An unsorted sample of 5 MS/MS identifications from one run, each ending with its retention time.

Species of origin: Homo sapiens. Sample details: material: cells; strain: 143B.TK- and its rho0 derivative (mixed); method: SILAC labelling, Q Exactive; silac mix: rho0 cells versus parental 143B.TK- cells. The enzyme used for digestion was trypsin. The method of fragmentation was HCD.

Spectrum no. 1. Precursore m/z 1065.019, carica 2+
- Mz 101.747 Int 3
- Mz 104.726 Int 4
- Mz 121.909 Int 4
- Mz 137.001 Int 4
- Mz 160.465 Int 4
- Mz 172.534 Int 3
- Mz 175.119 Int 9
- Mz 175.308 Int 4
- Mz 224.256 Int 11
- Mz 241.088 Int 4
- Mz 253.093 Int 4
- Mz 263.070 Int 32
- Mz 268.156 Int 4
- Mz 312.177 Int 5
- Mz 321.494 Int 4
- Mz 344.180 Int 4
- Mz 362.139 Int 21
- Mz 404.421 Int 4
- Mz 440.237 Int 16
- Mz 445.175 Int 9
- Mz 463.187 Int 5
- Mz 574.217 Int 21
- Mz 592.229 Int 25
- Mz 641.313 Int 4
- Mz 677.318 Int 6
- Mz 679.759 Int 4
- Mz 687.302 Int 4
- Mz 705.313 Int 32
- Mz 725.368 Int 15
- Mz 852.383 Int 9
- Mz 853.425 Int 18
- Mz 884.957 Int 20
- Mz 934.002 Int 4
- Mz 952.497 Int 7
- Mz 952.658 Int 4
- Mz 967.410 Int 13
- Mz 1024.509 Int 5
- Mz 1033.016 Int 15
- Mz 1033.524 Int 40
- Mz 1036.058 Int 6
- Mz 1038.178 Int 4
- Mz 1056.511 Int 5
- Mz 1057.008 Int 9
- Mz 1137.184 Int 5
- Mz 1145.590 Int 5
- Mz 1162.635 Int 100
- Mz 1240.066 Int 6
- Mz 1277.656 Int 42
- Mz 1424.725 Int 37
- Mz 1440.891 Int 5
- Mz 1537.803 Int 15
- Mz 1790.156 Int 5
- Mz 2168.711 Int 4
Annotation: y1 (175.119), y2 (312.177), y3 (440.237), y6 (725.368), y7 (853.425), y8 (952.497), y10 (1162.635), y11 (1277.656), y12 (1424.725), y13 (1537.803), b2 (263.070), b3 (362.139), b4 (463.187), b5 (592.229), b6 (705.313), b7 (852.383), b8 (967.410), b4-H2O (445.175), b5-H2O (574.217), b6-CH4SO (641.313), b6-H2O (687.302), a6 (677.318), precursor-CH4SO 2+ (1033.016), precursor-NH3 2+ (1056.511), TEL internal (344.180), precursor-NH3 2+ iso1 (1057.008)
Leading candidate: DM(ox)VTELFDPLVQGEVQHR (prob. 0.99)
RT: 174.0 min

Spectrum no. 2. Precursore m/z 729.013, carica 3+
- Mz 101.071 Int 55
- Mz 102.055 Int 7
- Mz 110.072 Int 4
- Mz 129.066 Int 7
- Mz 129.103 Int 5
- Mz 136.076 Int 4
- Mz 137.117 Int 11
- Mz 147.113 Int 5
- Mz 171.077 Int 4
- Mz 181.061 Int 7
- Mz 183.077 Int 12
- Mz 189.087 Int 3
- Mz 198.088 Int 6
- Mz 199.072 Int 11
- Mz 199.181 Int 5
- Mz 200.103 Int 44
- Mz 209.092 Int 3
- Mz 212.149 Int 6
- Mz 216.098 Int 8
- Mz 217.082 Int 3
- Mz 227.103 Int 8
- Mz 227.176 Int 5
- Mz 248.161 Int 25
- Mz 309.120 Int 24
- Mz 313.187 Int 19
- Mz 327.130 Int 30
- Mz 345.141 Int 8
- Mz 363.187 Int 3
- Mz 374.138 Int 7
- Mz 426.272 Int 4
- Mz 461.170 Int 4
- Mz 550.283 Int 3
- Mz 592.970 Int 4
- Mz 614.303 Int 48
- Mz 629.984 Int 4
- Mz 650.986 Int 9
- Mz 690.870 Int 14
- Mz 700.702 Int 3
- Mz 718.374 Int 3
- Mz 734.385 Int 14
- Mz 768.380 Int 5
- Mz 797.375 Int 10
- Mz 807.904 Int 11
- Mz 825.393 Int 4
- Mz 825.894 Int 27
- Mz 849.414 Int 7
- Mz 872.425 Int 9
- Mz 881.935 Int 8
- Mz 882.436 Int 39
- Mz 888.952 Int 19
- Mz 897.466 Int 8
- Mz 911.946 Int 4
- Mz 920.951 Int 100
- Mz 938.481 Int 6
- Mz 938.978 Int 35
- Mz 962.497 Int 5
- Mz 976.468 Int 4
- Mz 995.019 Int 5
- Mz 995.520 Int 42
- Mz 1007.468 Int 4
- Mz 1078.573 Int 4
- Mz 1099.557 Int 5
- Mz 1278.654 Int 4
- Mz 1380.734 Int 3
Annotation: y1 (147.113), y2 (248.161), y3 (363.187), y6 (718.374), y7 (849.414), y8 (962.497), y9 (1099.557), y9 2+ (550.283), y12 (1380.734), y12 2+ (690.870), y13 2+ (734.385), y14 2+ (807.904), y15 2+ (872.425), y16 2+ (920.951), y16 3+ (614.303), b2 (217.082), b3 (345.141), y1-H2O (129.103), y16-CH4SO 2+ (888.952), y16-H2O 2+ (911.946), y17-NH3 2+ (976.468), b2-H2O (199.072), b3-H2O (327.130), a1 (102.055), a2 (189.087), PEM(ox) internal (374.138), PEM(ox)S internal (461.170), immonium Q (101.071), immonium H (110.072)
Leading candidate: ESQPEM(ox)SPALHLMQNLDTK (prob. 0.99)
RT: 143.2 min

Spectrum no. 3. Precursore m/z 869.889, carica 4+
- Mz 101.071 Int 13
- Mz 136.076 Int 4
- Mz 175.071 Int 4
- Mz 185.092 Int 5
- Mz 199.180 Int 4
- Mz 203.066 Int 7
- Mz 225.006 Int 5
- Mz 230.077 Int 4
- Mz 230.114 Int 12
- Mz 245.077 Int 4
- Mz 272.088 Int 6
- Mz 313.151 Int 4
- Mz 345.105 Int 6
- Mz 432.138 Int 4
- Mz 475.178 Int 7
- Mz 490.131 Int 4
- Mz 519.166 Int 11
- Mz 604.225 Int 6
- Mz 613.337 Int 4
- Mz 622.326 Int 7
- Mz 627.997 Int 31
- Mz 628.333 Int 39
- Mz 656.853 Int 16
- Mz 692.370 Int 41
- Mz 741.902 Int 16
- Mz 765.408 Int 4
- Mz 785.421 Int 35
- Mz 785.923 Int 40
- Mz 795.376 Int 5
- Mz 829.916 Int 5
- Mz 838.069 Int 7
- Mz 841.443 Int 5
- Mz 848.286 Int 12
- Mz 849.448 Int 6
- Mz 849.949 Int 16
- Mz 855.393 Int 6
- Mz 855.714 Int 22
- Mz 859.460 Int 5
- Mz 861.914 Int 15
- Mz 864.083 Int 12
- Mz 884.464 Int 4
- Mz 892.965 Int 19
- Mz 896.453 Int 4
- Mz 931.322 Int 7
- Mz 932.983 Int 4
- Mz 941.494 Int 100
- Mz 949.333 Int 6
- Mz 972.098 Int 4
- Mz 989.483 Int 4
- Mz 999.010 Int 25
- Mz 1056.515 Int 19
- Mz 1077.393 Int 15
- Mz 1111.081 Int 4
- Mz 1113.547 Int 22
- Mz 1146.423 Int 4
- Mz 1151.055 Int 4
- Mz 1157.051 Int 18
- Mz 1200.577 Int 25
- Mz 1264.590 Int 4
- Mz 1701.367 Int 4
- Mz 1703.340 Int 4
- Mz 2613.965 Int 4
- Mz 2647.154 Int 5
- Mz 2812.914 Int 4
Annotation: y10 2+ (613.337), y11 2+ (656.853), y12 2+ (692.370), y13 2+ (741.902), y14 2+ (785.421), y15 2+ (849.448), y16 2+ (892.965), y17 2+ (941.494), y17 3+ (627.997), y18 2+ (999.010), y19 2+ (1056.515), y20 2+ (1113.547), y21 2+ (1157.051), y22 2+ (1200.577), y23 2+ (1264.590), b2 (203.066), b5 (475.178), b6 (604.225), b8 (848.286), b9 (949.333), b10 (1077.393), y16-NH3 2+ (884.464), y17-NH3 2+ (932.983), b3-H2O (272.088), b9-H2O (931.322), b11-H2O (1146.423), a2 (175.071), PS internal (185.092), ND internal (230.077), TQ internal (230.114), ED internal (245.077), PSQ internal (313.151), NDD internal (345.105), SNDD internal (432.138), immonium Q (101.071), y17 3+ iso1 (628.333), y14 2+ iso1 (785.923)
Leading candidate: DSSGQEDETQSSNDDPSQSVASQDAQEIIRPR (prob. 0.99)
RT: 120.1 min

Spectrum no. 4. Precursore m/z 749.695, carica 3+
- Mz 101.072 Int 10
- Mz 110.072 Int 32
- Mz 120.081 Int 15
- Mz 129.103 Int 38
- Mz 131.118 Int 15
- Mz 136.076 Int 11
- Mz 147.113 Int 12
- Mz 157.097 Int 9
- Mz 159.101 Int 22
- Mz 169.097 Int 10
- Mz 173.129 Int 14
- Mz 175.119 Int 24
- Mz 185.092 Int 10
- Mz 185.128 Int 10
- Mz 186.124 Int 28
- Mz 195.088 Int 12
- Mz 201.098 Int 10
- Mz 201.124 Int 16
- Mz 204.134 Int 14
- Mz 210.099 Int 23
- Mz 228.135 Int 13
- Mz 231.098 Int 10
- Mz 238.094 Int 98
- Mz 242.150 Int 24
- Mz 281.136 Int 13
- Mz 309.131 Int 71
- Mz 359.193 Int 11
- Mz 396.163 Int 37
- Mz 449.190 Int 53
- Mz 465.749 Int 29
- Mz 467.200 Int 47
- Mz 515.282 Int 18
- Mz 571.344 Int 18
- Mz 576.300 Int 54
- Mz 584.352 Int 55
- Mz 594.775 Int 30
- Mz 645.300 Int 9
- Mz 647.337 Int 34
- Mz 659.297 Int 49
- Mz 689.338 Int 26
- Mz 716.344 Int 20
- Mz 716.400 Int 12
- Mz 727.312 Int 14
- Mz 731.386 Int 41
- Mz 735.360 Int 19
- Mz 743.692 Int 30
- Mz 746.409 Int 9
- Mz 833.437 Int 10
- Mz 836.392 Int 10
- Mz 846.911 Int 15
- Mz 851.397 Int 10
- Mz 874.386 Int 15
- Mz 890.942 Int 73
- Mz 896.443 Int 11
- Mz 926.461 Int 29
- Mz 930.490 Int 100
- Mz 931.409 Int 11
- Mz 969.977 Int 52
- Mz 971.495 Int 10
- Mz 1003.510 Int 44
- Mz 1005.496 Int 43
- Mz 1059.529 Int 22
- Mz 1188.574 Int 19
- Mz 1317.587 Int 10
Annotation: y1 (147.113), y2 (204.134), y6 (576.300), y7 (647.337), y8 (746.409), y9 (833.437), y10 (930.490), y10 2+ (465.749), y11 (1059.529), y12 (1188.574), y17 2+ (890.942), y18 2+ (926.461), y19 2+ (969.977), y20 2+ (1005.496), b2 (238.094), b3 (309.131), b4 (396.163), b5 (467.200), b7 (727.312), b8 (874.386), b9 (931.409), b11 2+ (594.775), b12 (1317.587), b12 2+ (659.297), b16 2+ (836.392), y1-H2O (129.103), y2-H2O (186.124), b5-H2O (449.190), a2 (210.099), a3 (281.136), precursor-H2O 3+ (743.692), PS-CO internal (157.097), AP internal (169.097), PS internal (185.092), immonium H (110.072), immonium F (120.081), immonium Y (136.076)
Leading candidate: (carb)-GHASAPYFGKEEPSVAPSSTGK (prob. 0.99)
RT: 87.8 min

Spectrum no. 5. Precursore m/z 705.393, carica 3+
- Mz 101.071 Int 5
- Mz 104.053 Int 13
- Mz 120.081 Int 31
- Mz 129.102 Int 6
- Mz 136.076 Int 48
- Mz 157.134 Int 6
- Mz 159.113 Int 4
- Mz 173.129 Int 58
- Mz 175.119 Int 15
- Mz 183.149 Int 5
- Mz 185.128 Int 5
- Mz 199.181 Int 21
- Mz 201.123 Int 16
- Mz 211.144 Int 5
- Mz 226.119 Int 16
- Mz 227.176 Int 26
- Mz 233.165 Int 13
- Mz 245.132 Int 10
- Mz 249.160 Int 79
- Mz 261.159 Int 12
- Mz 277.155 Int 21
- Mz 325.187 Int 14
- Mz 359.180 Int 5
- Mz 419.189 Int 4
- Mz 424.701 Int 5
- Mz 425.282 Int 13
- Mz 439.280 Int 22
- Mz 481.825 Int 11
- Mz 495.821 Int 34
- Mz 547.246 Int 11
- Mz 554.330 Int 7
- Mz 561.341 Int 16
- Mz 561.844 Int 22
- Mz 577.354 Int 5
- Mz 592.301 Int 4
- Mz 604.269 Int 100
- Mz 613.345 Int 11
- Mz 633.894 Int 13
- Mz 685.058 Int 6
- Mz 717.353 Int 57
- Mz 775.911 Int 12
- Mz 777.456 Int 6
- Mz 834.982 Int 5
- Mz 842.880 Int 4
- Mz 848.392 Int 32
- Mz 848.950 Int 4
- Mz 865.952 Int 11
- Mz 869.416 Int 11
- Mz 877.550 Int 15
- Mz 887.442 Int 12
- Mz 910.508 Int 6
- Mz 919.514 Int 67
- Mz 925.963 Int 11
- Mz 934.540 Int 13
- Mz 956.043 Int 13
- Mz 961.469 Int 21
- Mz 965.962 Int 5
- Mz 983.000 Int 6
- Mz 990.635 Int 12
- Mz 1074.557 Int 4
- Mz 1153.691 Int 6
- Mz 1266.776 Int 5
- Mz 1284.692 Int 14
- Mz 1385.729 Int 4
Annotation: y1 (175.119), y3 (419.189), y4 (547.246), y5 (604.269), y6 (717.353), y6 2+ (359.180), y7 (848.392), y7 2+ (424.701), y8 (961.469), y9 (1074.557), y11 (1284.692), y16 2+ (919.514), y16 3+ (613.345), b2 (277.155), b10 (1153.691), b10 2+ (577.354), b11 (1266.776), b11 2+ (633.894), b8-NH3 (910.508), a2 (249.160), IP-CO internal (183.149), LL-CO internal (199.181), IP internal (211.144), PQ internal (226.119), LL internal (227.176), LM internal (245.132), PQV internal (325.187), PQVKT internal (554.330), immonium Q (101.071), immonium M (104.053), immonium Y (136.076)
Leading candidate: YIPQVKTPLLLMLGQEDR (prob. 0.99)
RT: 184.4 min